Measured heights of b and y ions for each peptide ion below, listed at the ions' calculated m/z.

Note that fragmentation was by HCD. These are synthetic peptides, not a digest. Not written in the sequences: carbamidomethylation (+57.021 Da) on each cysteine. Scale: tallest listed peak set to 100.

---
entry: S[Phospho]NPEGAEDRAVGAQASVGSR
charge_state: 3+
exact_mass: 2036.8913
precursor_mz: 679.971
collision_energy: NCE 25
mass_to_charge: [282.049,319.172,352.688,416.717,418.241,505.273,576.310,579.821,637.334,701.855,704.369,737.374,765.885,775.406,830.406,832.427,878.932,1107.410]
i: [7,7,2,5,5,16,21,5,9,23,12,19,74,5,60,30,100,2]
annotation: ["b2","y3","y7^2","y9^2","y4","y5","y6","y12^2","y13^2","y14^2","y7","y15^2","y16^2","y8","y17^2","y9","y18^2","b10"]

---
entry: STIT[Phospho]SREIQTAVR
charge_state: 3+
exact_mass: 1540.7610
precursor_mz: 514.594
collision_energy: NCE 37
mass_to_charge: [175.119,189.087,274.187,345.224,446.272,486.783,530.299,574.331,687.415,816.457,855.361]
i: [75,42,9,17,65,17,100,51,15,26,5]
annotation: ["y1","b2","y2","y3","y4","y8^2","y9^2","y5","y6","y7","b7"]

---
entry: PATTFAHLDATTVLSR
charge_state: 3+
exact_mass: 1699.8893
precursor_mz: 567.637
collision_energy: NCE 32
mass_to_charge: [169.097,175.119,237.655,262.151,270.145,288.179,363.682,371.193,375.235,420.224,474.303,477.738,513.256,518.261,556.807,563.780,575.351,589.298,592.325,614.304,665.859,676.399,716.383,726.357,747.436,766.907,802.426,862.463,954.468,975.547,1025.505,1112.606,1183.643,1330.711]
i: [100,24,1,14,25,1,83,4,29,12,24,31,11,7,71,3,39,17,23,2,25,32,28,10,42,98,84,83,1,54,1,20,8,2]
annotation: ["b2","y1","y4^2","y2","b3","y5^2","b7^2","b4","y3","b8^2","y4","b9^2","b10^2","b5","y10^2","b11^2","y5","b6","y11^2","b12^2","y12^2","y6","y13^2","b7","y7","y14^2","y15^2","y8","b9","y9","b10","y10","y11","y12"]

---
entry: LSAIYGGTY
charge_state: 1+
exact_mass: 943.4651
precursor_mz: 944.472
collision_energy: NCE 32
mass_to_charge: [182.081,201.123,272.160,283.129,340.150,385.245,397.172,548.308,560.235]
i: [16,13,100,21,11,37,5,11,29]
annotation: ["y1","b2","b3","y2","y3","b4","y4","b5","y5"]

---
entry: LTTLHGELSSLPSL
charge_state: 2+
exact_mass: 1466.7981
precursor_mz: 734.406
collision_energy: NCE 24
mass_to_charge: [132.102,219.134,316.187,429.271,520.275,566.330,576.817,603.335,625.343,668.859,677.864,752.394,865.478,952.510,1039.542,1152.626,1253.674]
i: [4,3,100,2,2,2,3,3,2,6,2,3,7,4,6,50,1]
annotation: ["y1","y2","y3","y4","y10^2","b5","y11^2","y6","b12^2","b13^2","y13^2","b7","b8","b9","y10","y11","y12"]

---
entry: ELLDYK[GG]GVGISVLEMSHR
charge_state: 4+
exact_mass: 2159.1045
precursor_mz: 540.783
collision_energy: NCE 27
mass_to_charge: [175.119,243.134,265.629,312.178,330.150,356.218,357.859,386.692,399.210,409.889,436.226,471.245,479.742,509.608,530.250,536.284,563.963,564.795,602.305,614.329,634.308,640.000,642.840,659.293,763.909,772.377,845.441,871.445,958.477,959.496]
i: [11,27,3,5,3,5,5,18,17,5,16,3,65,14,33,18,17,100,24,15,15,27,76,56,9,54,5,13,32,16]
annotation: ["y1","b2","y4^2","y2","y5^2","b3","y9^3","y6^2","y3","y11^3","y7^2","b4","y8^2","y13^3","y4","y9^2","y14^3","y10^2","y15^3","y11^2","b5","y16^3","y12^2","y5","y13^2","y6","y14^2","y7","y8","y16^2"]

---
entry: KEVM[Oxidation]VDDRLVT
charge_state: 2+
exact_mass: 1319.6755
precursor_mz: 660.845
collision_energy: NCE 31
mass_to_charge: [120.066,258.145,357.213,488.319,495.240,551.782,601.316,603.346,718.373,817.441,964.477,1063.545,1192.588]
i: [51,23,32,36,32,32,100,62,45,64,40,45,32]
annotation: ["y1","b2","b3","y4","b8^2","b9^2","b10^2","y5","y6","y7","y8","y9","y10"]